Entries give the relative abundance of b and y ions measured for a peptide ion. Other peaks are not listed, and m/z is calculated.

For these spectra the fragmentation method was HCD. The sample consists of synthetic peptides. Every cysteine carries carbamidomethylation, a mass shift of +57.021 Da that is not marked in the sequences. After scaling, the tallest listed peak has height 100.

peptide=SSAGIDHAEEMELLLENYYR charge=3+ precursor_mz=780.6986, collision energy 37
```
peak(175.071, 8) "b(2)"
peak(175.119, 46) "y(1)"
peak(338.182, 13) "y(2)"
peak(499.215, 9) "b(10) 2+"
peak(501.246, 12) "y(3)"
peak(615.289, 48) "y(4)"
peak(629.256, 8) "b(12) 2+"
peak(668.300, 13) "b(7)"
peak(739.337, 16) "b(8)"
peak(744.331, 84) "y(5)"
peak(857.415, 100) "y(6)"
peak(868.380, 20) "b(9)"
peak(970.499, 41) "y(7)"
peak(997.422, 46) "b(10)"
peak(1083.583, 12) "y(8)"
peak(1128.463, 20) "b(11)"
peak(1257.505, 55) "b(12)"
peak(1370.589, 11) "b(13)"
```

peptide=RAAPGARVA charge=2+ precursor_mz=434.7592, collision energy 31
```
peak(189.123, 25) "y(2)"
peak(299.183, 38) "b(3)"
peak(340.701, 100) "b(7) 2+"
peak(453.257, 31) "b(5)"
peak(524.294, 28) "b(6)"
peak(570.336, 68) "y(6)"
peak(641.373, 64) "y(7)"
peak(712.410, 73) "y(8)"
```

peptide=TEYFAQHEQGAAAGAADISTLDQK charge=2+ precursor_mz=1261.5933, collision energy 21
```
peak(275.171, 100) "y(2)"
peak(390.198, 19) "y(3)"
peak(503.282, 9) "y(4)"
peak(691.362, 34) "y(6)"
peak(740.325, 9) "b(6)"
peak(804.446, 36) "y(7)"
peak(877.384, 13) "b(7)"
peak(891.935, 8) "y(18) 2+"
peak(919.473, 10) "y(8)"
peak(955.964, 10) "y(19) 2+"
peak(991.482, 9) "y(20) 2+"
peak(1006.427, 17) "b(8)"
peak(1065.016, 9) "y(21) 2+"
peak(1118.569, 23) "y(11)"
peak(1134.485, 15) "b(9)"
peak(1146.548, 27) "y(22) 2+"
peak(1189.606, 24) "y(12)"
peak(1191.506, 12) "b(10)"
peak(1404.618, 22) "b(13)"
peak(1532.676, 9) "b(15)"
peak(1645.803, 9) "y(17)"
peak(1718.740, 23) "b(17)"
```

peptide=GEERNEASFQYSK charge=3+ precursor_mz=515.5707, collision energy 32
```
peak(147.113, 13) "y(1)"
peak(187.071, 24) "b(2)"
peak(199.108, 1) "y(3) 2+"
peak(234.145, 26) "y(2)"
peak(263.137, 1) "y(4) 2+"
peak(293.633, 2) "b(5) 2+"
peak(316.114, 1) "b(3)"
peak(336.671, 6) "y(5) 2+"
peak(358.154, 11) "b(6) 2+"
peak(393.672, 3) "b(7) 2+"
peak(397.208, 45) "y(3)"
peak(437.188, 2) "b(8) 2+"
peak(472.215, 8) "b(4)"
peak(480.227, 1) "y(8) 2+"
peak(525.267, 35) "y(4)"
peak(586.258, 19) "b(5)"
peak(615.299, 9) "y(10) 2+"
peak(656.284, 1) "b(11) 2+"
peak(672.335, 41) "y(5)"
peak(679.820, 47) "y(11) 2+"
peak(715.301, 52) "b(6)"
peak(744.342, 2) "y(12) 2+"
peak(759.367, 100) "y(6)"
peak(786.338, 18) "b(7)"
peak(830.404, 18) "y(7)"
peak(873.370, 16) "b(8)"
peak(959.447, 1) "y(8)"
peak(1020.438, 3) "b(9)"
peak(1148.497, 1) "b(10)"
```

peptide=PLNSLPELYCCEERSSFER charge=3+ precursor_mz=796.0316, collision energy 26
```
peak(175.119, 2) "y(1)"
peak(211.144, 8) "b(2)"
peak(325.187, 8) "b(3)"
peak(391.201, 1) "y(6) 2+"
peak(412.219, 6) "b(4)"
peak(525.303, 5) "b(5)"
peak(622.356, 1) "b(6)"
peak(625.294, 1) "y(5)"
peak(680.274, 1) "y(10) 2+"
peak(761.806, 2) "y(11) 2+"
peak(781.395, 1) "y(6)"
peak(818.348, 2) "y(12) 2+"
peak(882.869, 2) "y(13) 2+"
peak(931.396, 100) "y(14) 2+"
peak(987.938, 8) "y(15) 2+"
peak(1027.546, 1) "b(9)"
peak(1031.454, 13) "y(16) 2+"
peak(1088.475, 37) "y(17) 2+"
peak(1145.017, 8) "y(18) 2+"
```

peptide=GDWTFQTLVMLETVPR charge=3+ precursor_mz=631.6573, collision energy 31
```
peak(173.056, 5) "b(2)"
peak(175.119, 21) "y(1)"
peak(186.124, 5) "y(3) 2+"
peak(272.172, 35) "y(2)"
peak(357.711, 4) "y(6) 2+"
peak(359.135, 5) "b(3)"
peak(371.240, 17) "y(3)"
peak(460.183, 13) "b(4)"
peak(472.288, 66) "y(4)"
peak(601.330, 100) "y(5)"
peak(714.414, 60) "y(6)"
peak(767.919, 6) "y(13) 2+"
peak(836.357, 6) "b(7)"
peak(845.455, 58) "y(7)"
peak(944.523, 29) "y(8)"
peak(949.441, 5) "b(8)"
peak(1048.510, 8) "b(9)"
peak(1057.607, 6) "y(9)"
peak(1158.655, 5) "y(10)"
```

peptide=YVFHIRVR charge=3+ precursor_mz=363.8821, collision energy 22
```
peak(175.119, 1) "y(1)"
peak(215.648, 1) "y(3) 2+"
peak(263.139, 5) "b(2)"
peak(272.190, 1) "y(4) 2+"
peak(340.719, 5) "y(5) 2+"
peak(414.254, 100) "y(6) 2+"
peak(463.788, 39) "y(7) 2+"
peak(543.373, 1) "y(4)"
```

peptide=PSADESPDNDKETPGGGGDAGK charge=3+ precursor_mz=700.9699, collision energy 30
```
peak(147.113, 7) "y(1)"
peak(185.092, 26) "b(2)"
peak(204.134, 7) "y(2)"
peak(256.129, 10) "b(3)"
peak(275.171, 28) "y(3)"
peak(358.172, 27) "y(9) 2+"
peak(371.156, 28) "b(4)"
peak(500.199, 19) "b(5)"
peak(537.265, 7) "y(12) 2+"
peak(587.231, 19) "b(6)"
peak(618.284, 10) "y(8)"
peak(643.263, 11) "b(12) 2+"
peak(651.800, 7) "y(14) 2+"
peak(693.786, 14) "b(13) 2+"
peak(715.337, 100) "y(9)"
peak(757.840, 36) "y(16) 2+"
peak(799.310, 5) "b(8)"
peak(801.356, 35) "y(17) 2+"
peak(816.385, 24) "y(10)"
peak(865.877, 19) "y(18) 2+"
peak(923.390, 28) "y(19) 2+"
peak(945.427, 20) "y(11)"
peak(958.909, 43) "y(20) 2+"
peak(1002.425, 53) "y(21) 2+"
peak(1028.380, 14) "b(10)"
peak(1073.522, 8) "y(12)"
```

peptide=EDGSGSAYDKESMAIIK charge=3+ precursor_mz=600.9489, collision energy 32
```
peak(147.113, 60) "y(1)"
peak(187.144, 4) "y(3) 2+"
peak(245.077, 15) "b(2)"
peak(260.197, 62) "y(2)"
peak(302.098, 2) "b(3)"
peak(373.281, 14) "y(3)"
peak(444.318, 13) "y(4)"
peak(460.268, 12) "y(8) 2+"
peak(517.781, 13) "y(9) 2+"
peak(575.359, 9) "y(5)"
peak(599.313, 35) "y(10) 2+"
peak(634.831, 34) "y(11) 2+"
peak(662.391, 28) "y(6)"
peak(678.347, 39) "y(12) 2+"
peak(706.858, 100) "y(13) 2+"
peak(750.374, 18) "y(14) 2+"
peak(778.885, 36) "y(15) 2+"
peak(791.433, 27) "y(7)"
peak(836.398, 12) "y(16) 2+"
peak(919.528, 15) "y(8)"
peak(1034.555, 17) "y(9)"
peak(1197.618, 7) "y(10)"
peak(1268.656, 2) "y(11)"
```

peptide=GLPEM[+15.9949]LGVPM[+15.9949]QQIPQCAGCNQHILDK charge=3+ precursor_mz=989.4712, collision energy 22
```
peak(544.244, 3) "b(5)"
peak(657.328, 12) "b(6)"
peak(770.853, 51) "y(13) 2+"
peak(813.417, 25) "b(8)"
peak(827.395, 4) "y(14) 2+"
peak(1077.498, 100) "y(18) 2+"
peak(1127.032, 3) "y(19) 2+"
peak(1155.543, 28) "y(20) 2+"
peak(1155.557, 28) "y(10)"
peak(1212.085, 9) "y(21) 2+"
peak(1285.603, 5) "y(22) 2+"
peak(1398.650, 4) "y(24) 2+"
peak(1426.707, 4) "b(13)"
peak(1540.699, 10) "y(13)"
```

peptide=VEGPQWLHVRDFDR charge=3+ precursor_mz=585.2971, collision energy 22
```
peak(175.119, 3) "y(1)"
peak(229.118, 22) "b(2)"
peak(286.140, 3) "b(3)"
peak(354.675, 1) "y(5) 2+"
peak(404.209, 1) "y(6) 2+"
peak(437.214, 1) "y(3)"
peak(472.738, 5) "y(7) 2+"
peak(511.251, 1) "b(5)"
peak(529.281, 6) "y(8) 2+"
peak(622.320, 7) "y(9) 2+"
peak(686.349, 2) "y(10) 2+"
peak(734.876, 11) "y(11) 2+"
peak(763.387, 100) "y(12) 2+"
peak(790.386, 2) "b(13) 2+"
peak(810.414, 1) "b(7)"
peak(827.908, 19) "y(13) 2+"
```

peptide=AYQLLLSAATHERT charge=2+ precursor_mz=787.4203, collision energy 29
```
peak(235.108, 18) "b(2)"
peak(276.167, 8) "y(2)"
peak(363.166, 82) "b(3)"
peak(393.199, 1) "y(7) 2+"
peak(405.209, 13) "y(3)"
peak(436.715, 2) "y(8) 2+"
peak(476.250, 53) "b(4)"
peak(493.257, 2) "y(9) 2+"
peak(542.268, 12) "y(4)"
peak(549.799, 5) "y(10) 2+"
peak(589.334, 31) "b(5)"
peak(606.341, 8) "y(11) 2+"
peak(643.316, 18) "y(5)"
peak(670.370, 14) "y(12) 2+"
peak(702.419, 11) "b(6)"
peak(714.353, 27) "y(6)"
peak(727.891, 6) "b(13) 2+"
peak(751.902, 5) "y(13) 2+"
peak(785.390, 35) "y(7)"
peak(789.451, 3) "b(7)"
peak(860.488, 1) "b(8)"
peak(872.422, 100) "y(8)"
peak(931.525, 2) "b(9)"
peak(985.506, 93) "y(9)"
peak(1032.572, 1) "b(10)"
peak(1098.590, 52) "y(10)"
peak(1169.631, 1) "b(11)"
peak(1211.674, 27) "y(11)"
peak(1298.674, 1) "b(12)"
peak(1339.733, 6) "y(12)"
```

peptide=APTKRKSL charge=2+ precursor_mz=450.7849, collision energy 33
```
peak(132.102, 12) "y(1)"
peak(169.097, 15) "b(2)"
peak(219.134, 7) "y(2)"
peak(341.722, 7) "b(6) 2+"
peak(347.229, 7) "y(3)"
peak(366.740, 12) "y(6) 2+"
peak(415.266, 100) "y(7) 2+"
peak(503.330, 8) "y(4)"
peak(631.425, 20) "y(5)"
peak(732.473, 62) "y(6)"
peak(829.525, 19) "y(7)"
```